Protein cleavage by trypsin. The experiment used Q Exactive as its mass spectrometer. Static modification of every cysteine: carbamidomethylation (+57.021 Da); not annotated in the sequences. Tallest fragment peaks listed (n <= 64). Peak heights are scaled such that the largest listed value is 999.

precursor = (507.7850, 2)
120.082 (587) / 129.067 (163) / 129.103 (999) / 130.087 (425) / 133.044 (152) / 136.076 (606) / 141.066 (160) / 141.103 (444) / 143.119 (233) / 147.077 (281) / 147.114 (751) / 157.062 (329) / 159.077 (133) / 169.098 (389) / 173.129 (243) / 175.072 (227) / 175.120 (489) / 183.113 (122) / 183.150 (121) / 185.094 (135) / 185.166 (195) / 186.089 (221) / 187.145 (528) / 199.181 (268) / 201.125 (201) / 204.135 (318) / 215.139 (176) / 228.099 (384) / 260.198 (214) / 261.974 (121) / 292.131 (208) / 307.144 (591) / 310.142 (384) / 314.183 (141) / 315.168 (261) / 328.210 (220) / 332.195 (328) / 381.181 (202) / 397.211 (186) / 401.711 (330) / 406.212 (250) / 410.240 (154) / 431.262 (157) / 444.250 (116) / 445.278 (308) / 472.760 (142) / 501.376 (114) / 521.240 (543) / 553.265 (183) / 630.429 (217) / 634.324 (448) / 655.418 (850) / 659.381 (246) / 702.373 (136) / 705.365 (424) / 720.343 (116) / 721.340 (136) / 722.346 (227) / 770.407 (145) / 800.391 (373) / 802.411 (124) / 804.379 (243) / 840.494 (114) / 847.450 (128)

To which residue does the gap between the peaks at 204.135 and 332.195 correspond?
The difference is 128.060, which corresponds to glutamine (Q), residue mass 128.059.

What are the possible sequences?
SSANPLLQGK
Certainty: 0.99
Competing matches: none in contention

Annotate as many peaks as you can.
- y1-H2O, 129.103
- y1-NH3, 130.087
- a2, 147.077
- y1, 147.114
- b2-H2O, 157.062
- b2, 175.072
- y2, 204.135
- b3-H2O, 228.099
- y3-H2O, 314.183
- y3-NH3, 315.168
- y6++, 328.210
- y3, 332.195
- y4, 445.278
- b6-NH3, 553.265
- y6, 655.418
- y8, 840.494

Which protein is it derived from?
Beta-galactosidase 6 (BGAL6, Q9FFN4), residues 347 to 356; it is shared, with other genes numbering 1.

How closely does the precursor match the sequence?
Calc. m/z 507.7826, error +4.8 ppm.

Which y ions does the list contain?
y1, y2, y3, y4, y6 and y8.

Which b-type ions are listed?
b2.